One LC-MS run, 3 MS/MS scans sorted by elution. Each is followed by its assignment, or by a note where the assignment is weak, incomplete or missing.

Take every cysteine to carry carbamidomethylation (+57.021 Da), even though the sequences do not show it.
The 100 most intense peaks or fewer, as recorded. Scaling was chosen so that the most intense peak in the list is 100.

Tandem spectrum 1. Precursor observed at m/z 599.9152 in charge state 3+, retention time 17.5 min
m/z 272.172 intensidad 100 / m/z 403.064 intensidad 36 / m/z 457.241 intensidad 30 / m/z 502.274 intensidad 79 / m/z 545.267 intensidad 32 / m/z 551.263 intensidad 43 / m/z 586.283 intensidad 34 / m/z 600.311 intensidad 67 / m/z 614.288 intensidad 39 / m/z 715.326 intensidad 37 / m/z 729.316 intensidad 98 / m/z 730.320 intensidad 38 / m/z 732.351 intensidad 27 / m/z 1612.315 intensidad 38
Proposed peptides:
1) KGAAEEEQQDS[Phospho]GSEPR, 0.90
Mass error: +1.3 ppm
Bonds covered: 5 of 15
Organism: Homo sapiens
Ions assigned:
m/z 272.172: y2
m/z 457.241: b5
m/z 545.267: y5
m/z 586.283: b6
m/z 614.288: y6-H3PO4
m/z 715.326: b7
m/z 729.316: y7-H3PO4
m/z 730.320: y7-H3PO4 iso1

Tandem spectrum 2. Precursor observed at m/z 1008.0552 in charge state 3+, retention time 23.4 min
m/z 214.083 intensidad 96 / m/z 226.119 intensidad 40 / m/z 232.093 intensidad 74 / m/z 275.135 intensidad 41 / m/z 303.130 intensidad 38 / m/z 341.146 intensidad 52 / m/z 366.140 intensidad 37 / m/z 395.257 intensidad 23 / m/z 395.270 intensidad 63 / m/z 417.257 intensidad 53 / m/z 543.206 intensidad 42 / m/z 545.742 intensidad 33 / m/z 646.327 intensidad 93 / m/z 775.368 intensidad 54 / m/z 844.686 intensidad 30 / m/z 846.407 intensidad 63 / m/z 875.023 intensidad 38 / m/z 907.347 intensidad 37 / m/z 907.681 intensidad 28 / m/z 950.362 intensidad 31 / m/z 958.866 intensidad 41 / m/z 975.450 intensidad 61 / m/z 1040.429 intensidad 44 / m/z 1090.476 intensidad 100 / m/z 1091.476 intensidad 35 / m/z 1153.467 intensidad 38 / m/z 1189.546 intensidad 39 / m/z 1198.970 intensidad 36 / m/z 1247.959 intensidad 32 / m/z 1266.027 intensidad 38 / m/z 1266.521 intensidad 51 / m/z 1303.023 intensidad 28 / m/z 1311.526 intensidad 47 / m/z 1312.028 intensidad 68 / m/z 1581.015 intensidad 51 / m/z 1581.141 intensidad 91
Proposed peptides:
1) SSGAPQDSDSSATCS[Phospho]ADEVDEAEGGDKNR, 0.35
2) SSGAPQDSDSS[Phospho]ATCSADEVDEAEGGDKNR, 0.20
3) SSGAPQDSDS[Phospho]SATCSADEVDEAEGGDKNR, 0.15
4) SSGAPQDSDSSAT[Phospho]CSADEVDEAEGGDKNR, 0.15
Organism: Homo sapiens
Ions assigned for the first candidate:
m/z 214.083: b3-H2O
m/z 226.119: int. PQ
m/z 232.093: b3
m/z 275.135: a4
m/z 303.130: b4
m/z 341.146: int. PQD
m/z 417.257: y3
m/z 543.206: int. PQDSD
m/z 545.742: y10(2+)
m/z 646.327: y6
m/z 775.368: y7
m/z 846.407: y8
m/z 907.347: y16-H2O(2+)
m/z 975.450: y9
m/z 1040.429: y20-H3PO4(2+)
m/z 1090.476: y10
m/z 1091.476: y10 iso1
m/z 1189.546: y11
m/z 1198.970: y23-H3PO4(2+)
m/z 1247.959: y23(2+)
m/z 1311.526: y25-H3PO4(2+)
m/z 1312.028: y25-H3PO4(2+) iso1

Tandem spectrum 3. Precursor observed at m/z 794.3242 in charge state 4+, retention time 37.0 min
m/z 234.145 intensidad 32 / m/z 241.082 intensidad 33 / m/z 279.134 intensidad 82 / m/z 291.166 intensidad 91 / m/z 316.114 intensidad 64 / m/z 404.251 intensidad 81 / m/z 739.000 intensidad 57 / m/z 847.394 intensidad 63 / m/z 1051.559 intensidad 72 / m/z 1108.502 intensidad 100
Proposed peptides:
1) ADEESDSQMS[Phospho]PSHSSTDDHSNWFIIGSK, 0.40
2) ADEESDS[Phospho]QMSPSHSSTDDHSNWFIIGSK, 0.10
3) ADEES[Phospho]DSQMSPSHSSTDDHSNWFIIGSK, 0.05
4) another sequence or form, 0.45
Ions assigned for the first candidate:
m/z 234.145: y2
m/z 291.166: y3
m/z 316.114: b3
m/z 404.251: y4
m/z 847.394: y15(2+)
m/z 1051.559: y9

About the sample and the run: Sample from Homo sapiens. HA-RelA U2OS lysates; anti-HA magnetic bead IP, RapiGest elution, trypsin digestion, TiO2 phosphopeptide enrichment; nanoLC C18 80 min gradient on Q Exactive HF, DDA top 10. Conditions of this sample: strain: U2OS; material: cells; genotype: stable HA-RelA expression; treatment: etoposide; dose: 50 µM; time: 30 min; medium: DMEM with 10% FBS; extract: anti-HA RelA immunoprecipitation, TiO2 phosphopeptide enrichment. Proteins were subjected to digestion with trypsin. Acquisition: HCD on Q Exactive HF.